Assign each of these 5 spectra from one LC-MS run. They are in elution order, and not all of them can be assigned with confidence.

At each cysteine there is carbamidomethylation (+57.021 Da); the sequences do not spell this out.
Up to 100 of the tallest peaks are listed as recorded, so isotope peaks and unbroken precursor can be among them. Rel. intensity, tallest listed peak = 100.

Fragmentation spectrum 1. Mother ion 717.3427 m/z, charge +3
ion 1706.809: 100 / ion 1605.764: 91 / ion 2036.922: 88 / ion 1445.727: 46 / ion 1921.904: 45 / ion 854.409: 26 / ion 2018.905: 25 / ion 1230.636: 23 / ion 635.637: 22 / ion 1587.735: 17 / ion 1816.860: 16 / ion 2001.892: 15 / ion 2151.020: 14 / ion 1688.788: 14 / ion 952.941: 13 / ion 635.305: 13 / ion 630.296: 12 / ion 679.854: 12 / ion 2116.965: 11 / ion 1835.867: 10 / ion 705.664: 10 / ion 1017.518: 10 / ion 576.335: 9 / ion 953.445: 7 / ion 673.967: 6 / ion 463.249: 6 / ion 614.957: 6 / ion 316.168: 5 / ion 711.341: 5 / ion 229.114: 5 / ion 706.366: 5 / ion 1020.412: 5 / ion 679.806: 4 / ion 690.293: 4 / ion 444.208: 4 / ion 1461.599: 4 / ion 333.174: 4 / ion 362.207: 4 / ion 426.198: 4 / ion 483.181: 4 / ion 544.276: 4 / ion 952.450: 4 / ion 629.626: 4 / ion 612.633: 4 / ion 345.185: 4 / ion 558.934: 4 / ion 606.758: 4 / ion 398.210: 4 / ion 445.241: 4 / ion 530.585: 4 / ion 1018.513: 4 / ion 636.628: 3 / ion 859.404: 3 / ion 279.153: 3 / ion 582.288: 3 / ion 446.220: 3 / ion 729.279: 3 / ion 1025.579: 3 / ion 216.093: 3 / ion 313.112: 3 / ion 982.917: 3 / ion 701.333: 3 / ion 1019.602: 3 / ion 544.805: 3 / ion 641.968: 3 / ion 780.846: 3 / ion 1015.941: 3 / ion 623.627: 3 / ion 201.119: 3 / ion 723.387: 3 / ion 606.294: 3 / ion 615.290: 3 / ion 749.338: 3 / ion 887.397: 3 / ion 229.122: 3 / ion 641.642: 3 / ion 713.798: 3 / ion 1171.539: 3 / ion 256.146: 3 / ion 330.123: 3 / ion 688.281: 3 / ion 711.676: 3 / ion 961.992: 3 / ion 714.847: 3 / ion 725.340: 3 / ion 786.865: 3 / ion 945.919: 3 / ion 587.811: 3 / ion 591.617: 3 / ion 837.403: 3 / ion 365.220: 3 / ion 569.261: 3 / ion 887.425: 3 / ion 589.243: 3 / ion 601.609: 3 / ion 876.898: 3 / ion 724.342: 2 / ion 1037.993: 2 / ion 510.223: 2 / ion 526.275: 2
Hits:
#1 IDSQTCSQGRPQSELTNTK [0.99]
Calculated mass: 2149.0070 Da
Precursor mass error: -0.3 ppm
Share of listed intensity explained: 62%
Bond coverage: 12 of 18
Precursor neutral mass: 2149.006 Da
Annotated peaks:
m/z 229.122: b2
m/z 362.207: y3
m/z 426.198: b4-H2O
m/z 444.208: b4
m/z 445.241: y4-H2O
m/z 446.220: y4-NH3
m/z 463.249: y4
m/z 576.335: y5
m/z 679.806: b12++
m/z 679.854: y12++
m/z 711.341: prec-H2O+++
m/z 711.676: prec-H2O+++ M+1
m/z 714.847: y13-NH3++
m/z 952.450: y17-H2O++
m/z 952.941: y17-NH3++
m/z 953.445: y17-NH3++ M+1
m/z 1017.518: y9
m/z 1018.513: y9 M+1
m/z 1230.636: y11
m/z 1445.727: y13
m/z 1587.735: y14-H2O
m/z 1605.764: y14
m/z 1688.788: y15-H2O
m/z 1706.809: y15
m/z 1816.860: y16-H2O
m/z 1921.904: y17
m/z 2018.905: y18-H2O
m/z 2036.922: y18

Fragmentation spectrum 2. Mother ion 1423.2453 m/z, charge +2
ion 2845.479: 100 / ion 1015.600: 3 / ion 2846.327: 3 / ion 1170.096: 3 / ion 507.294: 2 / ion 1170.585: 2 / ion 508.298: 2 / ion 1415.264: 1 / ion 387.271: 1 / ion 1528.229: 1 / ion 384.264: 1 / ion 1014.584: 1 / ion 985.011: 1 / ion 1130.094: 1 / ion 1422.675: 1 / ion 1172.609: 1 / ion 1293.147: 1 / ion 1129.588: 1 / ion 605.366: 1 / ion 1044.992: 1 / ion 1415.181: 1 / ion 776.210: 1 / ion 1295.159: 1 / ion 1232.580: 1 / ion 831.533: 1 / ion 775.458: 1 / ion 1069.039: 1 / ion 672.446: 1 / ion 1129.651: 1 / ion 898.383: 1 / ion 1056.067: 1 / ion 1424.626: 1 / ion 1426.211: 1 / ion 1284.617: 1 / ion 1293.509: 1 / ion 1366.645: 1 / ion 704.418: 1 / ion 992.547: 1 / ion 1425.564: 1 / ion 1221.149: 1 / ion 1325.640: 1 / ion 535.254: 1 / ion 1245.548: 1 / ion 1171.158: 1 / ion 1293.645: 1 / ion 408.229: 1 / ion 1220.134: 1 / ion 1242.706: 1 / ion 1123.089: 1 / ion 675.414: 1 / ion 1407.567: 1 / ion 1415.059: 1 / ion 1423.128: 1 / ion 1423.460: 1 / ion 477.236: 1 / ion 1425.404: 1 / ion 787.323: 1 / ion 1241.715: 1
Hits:
#1 IFFVPVAGGTPEEMEQVPGSTTAIVLR [0.60]
Precursor neutral mass: 2844.476 Da
Annotated peaks:
m/z 387.271: y3
m/z 408.229: b3
m/z 507.294: b4
m/z 672.446: y6
m/z 1014.584: y10
m/z 1170.096: y23++
m/z 1241.715: y12
m/z 1293.147: y25++
m/z 1293.645: y25++ M+1
m/z 2845.479: prec

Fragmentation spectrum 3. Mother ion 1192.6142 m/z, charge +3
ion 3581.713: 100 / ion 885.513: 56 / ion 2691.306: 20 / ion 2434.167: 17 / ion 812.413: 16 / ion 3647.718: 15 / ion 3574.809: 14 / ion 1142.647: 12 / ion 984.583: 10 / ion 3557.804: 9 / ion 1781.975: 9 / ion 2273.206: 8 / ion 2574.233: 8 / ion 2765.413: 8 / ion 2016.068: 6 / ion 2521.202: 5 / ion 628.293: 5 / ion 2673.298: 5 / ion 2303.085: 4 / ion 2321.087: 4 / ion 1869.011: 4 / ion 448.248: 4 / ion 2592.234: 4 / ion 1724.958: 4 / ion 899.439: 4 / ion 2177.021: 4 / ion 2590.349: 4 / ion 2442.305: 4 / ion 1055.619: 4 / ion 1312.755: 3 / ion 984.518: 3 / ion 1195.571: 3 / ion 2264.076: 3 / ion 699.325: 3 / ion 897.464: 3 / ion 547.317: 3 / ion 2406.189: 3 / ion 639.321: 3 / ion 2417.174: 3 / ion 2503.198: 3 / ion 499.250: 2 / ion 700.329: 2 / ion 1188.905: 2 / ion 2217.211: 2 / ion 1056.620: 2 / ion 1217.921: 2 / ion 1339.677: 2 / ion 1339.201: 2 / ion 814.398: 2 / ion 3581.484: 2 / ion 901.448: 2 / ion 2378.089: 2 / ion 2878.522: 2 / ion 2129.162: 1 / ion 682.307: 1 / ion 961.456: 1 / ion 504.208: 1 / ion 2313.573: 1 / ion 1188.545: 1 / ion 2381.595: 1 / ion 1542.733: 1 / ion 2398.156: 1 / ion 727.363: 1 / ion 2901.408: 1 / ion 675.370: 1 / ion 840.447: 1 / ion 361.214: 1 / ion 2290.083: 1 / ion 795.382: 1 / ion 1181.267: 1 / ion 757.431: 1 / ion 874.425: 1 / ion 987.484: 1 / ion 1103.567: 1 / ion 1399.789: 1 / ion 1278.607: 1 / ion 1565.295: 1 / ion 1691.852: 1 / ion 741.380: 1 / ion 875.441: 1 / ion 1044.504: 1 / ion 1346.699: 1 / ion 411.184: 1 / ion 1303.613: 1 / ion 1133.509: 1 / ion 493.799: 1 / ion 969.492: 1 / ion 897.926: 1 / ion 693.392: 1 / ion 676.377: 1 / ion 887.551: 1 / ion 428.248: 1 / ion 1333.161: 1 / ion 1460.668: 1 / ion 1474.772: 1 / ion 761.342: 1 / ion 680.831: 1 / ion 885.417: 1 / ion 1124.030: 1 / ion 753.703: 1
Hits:
#1 QELQEALSSM[+15.9949]GLGSLFSGPDLSGISAVPLQVSSVR [0.99]
Calculated mass: 3574.8189 Da
Precursor mass error: +0.5 ppm
Share of listed intensity explained: 55%
Bond coverage: 24 of 34
Precursor neutral mass: 3574.821 Da
Annotated peaks:
m/z 361.214: y3
m/z 428.248: int(LQVS)
m/z 448.248: y4
m/z 499.250: b4
m/z 547.317: y5
m/z 628.293: b5
m/z 675.370: y6
m/z 676.377: y6 M+1
m/z 682.307: b6-NH3
m/z 699.325: b6
m/z 700.329: b6 M+1
m/z 795.382: b7-NH3
m/z 812.413: b7
m/z 885.513: y8
m/z 899.439: b8
m/z 984.583: y9
m/z 1055.619: y10
m/z 1056.620: y10 M+1
m/z 1133.509: b10
m/z 1142.647: y11
m/z 1303.613: b12
m/z 1312.755: y13
m/z 1339.201: y27++
m/z 1399.789: y14
m/z 1474.772: y30++
m/z 1542.733: b15-H2O
m/z 1724.958: y17
m/z 1781.975: y18
m/z 1869.011: y19
m/z 2016.068: y20
m/z 2129.162: y21
m/z 2177.021: b21
m/z 2264.076: b22
m/z 2273.206: y23
m/z 2303.085: b23-H2O
m/z 2321.087: b23
m/z 2406.189: a24
m/z 2417.174: b24-NH3
m/z 2434.167: b24
m/z 2503.198: b25-H2O
m/z 2521.202: b25
m/z 2574.233: b26-H2O
m/z 2590.349: y26
m/z 2592.234: b26
m/z 2673.298: b27-H2O
m/z 2691.306: b27
m/z 2901.408: b29

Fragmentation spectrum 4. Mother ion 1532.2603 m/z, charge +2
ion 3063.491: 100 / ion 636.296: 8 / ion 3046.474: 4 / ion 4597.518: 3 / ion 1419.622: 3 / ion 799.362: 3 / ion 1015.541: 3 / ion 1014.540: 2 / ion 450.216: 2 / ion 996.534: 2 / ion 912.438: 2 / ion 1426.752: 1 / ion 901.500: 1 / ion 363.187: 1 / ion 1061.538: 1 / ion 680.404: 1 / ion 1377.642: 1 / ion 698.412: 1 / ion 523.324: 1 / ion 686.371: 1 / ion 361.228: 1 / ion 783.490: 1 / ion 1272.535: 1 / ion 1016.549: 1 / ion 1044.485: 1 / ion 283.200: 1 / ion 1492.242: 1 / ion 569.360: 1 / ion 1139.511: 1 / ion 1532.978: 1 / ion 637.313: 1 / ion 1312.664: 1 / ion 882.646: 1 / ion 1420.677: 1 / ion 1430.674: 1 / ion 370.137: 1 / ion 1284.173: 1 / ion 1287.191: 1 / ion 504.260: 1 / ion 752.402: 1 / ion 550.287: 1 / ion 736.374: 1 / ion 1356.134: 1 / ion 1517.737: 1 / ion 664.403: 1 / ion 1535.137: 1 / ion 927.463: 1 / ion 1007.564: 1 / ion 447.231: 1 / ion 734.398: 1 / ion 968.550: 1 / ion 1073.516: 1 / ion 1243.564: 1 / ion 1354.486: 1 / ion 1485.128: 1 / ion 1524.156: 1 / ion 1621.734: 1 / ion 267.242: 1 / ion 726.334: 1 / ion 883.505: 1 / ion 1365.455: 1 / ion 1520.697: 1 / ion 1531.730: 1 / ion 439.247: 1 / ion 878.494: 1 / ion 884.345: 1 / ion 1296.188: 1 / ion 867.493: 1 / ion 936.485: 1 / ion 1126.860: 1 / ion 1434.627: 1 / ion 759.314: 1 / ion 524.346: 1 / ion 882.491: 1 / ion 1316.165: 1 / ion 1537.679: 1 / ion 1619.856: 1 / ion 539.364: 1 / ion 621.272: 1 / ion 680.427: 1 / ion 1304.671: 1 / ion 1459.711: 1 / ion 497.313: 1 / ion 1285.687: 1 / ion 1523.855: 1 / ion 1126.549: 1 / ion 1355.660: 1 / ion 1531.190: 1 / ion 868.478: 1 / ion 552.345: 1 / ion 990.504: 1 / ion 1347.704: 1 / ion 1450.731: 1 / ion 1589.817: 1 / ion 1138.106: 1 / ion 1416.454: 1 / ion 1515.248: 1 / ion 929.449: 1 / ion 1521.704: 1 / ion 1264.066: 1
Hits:
#1 ILQLTETTNPFSVTVFNDMLYWSDTK [0.90]
Calculated mass: 3062.4947 Da
Precursor mass error: +3.7 ppm
Share of listed intensity explained: 72%
Bond coverage: 10 of 25
Precursor neutral mass: 3062.506 Da
Annotated peaks:
m/z 363.187: y3
m/z 450.216: y4
m/z 552.345: b5-NH3
m/z 569.360: b5
m/z 636.296: y5
m/z 680.404: b6-H2O
m/z 698.412: b6
m/z 799.362: y6
m/z 882.491: b8-H2O
m/z 912.438: y7
m/z 996.534: b9-H2O
m/z 1014.540: b9
m/z 1015.541: b9 M+1
m/z 1016.549: b9 M+2
m/z 1073.516: y18-H2O++
m/z 1272.535: y10
m/z 1419.622: y11
m/z 1426.752: b13-H2O
m/z 3063.491: prec

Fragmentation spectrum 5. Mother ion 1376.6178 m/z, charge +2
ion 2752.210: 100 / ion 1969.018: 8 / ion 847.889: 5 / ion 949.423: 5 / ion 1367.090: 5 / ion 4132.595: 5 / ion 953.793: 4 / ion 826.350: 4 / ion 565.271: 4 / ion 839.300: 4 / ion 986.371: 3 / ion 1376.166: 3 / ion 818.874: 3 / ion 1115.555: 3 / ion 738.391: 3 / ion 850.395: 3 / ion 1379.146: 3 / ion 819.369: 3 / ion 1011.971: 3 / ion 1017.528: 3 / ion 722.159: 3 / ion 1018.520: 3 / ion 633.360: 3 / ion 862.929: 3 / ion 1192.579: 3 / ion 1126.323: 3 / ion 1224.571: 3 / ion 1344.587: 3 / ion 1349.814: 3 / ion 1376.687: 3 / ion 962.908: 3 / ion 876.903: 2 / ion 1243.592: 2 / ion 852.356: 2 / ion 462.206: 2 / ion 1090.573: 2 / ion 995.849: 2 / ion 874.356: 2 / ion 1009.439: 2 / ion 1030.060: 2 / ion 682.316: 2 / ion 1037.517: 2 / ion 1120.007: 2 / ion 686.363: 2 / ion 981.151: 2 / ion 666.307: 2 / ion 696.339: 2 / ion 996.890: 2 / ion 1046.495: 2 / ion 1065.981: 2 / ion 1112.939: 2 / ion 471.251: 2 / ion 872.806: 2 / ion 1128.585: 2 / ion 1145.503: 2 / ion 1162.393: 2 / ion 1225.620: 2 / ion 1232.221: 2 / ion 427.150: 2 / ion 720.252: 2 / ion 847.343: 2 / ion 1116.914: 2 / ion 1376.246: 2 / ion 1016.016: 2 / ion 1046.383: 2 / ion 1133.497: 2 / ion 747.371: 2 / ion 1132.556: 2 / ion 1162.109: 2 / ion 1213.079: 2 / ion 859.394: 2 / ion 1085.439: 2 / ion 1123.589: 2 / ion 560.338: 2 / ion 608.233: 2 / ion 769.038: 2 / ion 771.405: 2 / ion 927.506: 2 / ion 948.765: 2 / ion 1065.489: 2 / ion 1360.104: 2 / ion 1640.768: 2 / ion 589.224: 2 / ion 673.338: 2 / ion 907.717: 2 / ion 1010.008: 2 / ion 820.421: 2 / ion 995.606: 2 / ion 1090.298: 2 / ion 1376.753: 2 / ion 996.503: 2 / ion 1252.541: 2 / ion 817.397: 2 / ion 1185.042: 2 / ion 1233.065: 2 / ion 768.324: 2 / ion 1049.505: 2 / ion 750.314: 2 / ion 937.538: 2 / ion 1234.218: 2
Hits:
#1 AQYISDGDVCVQAFLVCCTEMASK [0.90]
Calculated mass: 2751.2012 Da
Precursor mass error: +7.2 ppm
Share of listed intensity explained: 36%
Bond coverage: 7 of 23
Precursor neutral mass: 2751.221 Da
Annotated peaks:
m/z 565.271: y5
m/z 666.307: y6
m/z 826.350: y7
m/z 949.423: b9
m/z 986.371: y8
m/z 1009.439: y17++
m/z 1085.439: y9
m/z 2752.210: prec

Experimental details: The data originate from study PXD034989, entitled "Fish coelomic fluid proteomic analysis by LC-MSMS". Protease for the digest: trypsin. Instrument for these spectra: timsTOF Pro.